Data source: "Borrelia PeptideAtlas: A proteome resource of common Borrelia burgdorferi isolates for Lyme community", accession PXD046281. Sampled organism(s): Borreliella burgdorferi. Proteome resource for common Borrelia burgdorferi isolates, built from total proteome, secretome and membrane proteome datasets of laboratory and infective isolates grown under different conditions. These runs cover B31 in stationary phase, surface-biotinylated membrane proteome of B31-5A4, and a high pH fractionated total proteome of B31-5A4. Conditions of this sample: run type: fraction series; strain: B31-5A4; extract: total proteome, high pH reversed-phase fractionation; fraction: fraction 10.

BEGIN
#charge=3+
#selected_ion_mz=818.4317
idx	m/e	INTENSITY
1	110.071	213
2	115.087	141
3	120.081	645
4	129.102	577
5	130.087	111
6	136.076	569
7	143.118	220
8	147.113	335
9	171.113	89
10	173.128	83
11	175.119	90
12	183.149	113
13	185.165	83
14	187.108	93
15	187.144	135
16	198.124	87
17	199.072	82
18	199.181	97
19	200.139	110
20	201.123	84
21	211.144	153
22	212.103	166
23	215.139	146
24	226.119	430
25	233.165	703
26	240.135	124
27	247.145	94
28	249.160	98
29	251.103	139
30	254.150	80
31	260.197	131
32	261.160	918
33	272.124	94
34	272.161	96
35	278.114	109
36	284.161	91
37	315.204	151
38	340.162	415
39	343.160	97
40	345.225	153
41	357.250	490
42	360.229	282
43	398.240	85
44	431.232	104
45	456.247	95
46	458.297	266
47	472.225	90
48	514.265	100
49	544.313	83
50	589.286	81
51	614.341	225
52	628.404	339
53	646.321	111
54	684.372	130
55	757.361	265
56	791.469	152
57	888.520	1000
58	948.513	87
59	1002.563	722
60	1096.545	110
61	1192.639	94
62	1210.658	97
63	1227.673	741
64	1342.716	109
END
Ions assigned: 147.113 y1 +K; 260.197 y2 +I; 357.250 y3 +P; 458.297 y4 +T; 628.404 y6 +GI; 791.469 y7 +Y; 888.520 y8 +P; 1002.563 y9 +N; 1227.673 y11 +PQ; 614.341 y11²⁺; 261.160 b2 +IF; 360.229 b3 +V; 948.513 b9; 129.102 y1-H2O; 130.087 y1-NH3; 1210.658 y11-NH3; 233.165 a2; 143.118 int VA-CO; 171.113 int VA; 183.149 int PI-CO; 187.144 int TI-CO; 198.124 int PQ-CO; 211.144 int PI; 212.103 int NP; 215.139 int TI; 226.119 int PQ; 247.145 int FV; 254.150 int VAT-H2O; 272.161 int VAT; 278.114 int YN; 340.162 int NPQ; 431.232 int PYGI; 120.081 immonium F; 136.076 immonium Y
Top candidate: IFVATSTIDYNPQNPYGITPIK selected as M+1 - good, 90%
Mods: none | Intensity explained: 76% | Cleavages seen: 12 of 21 | Observed mass: 2452.273 Da (M+1 peak)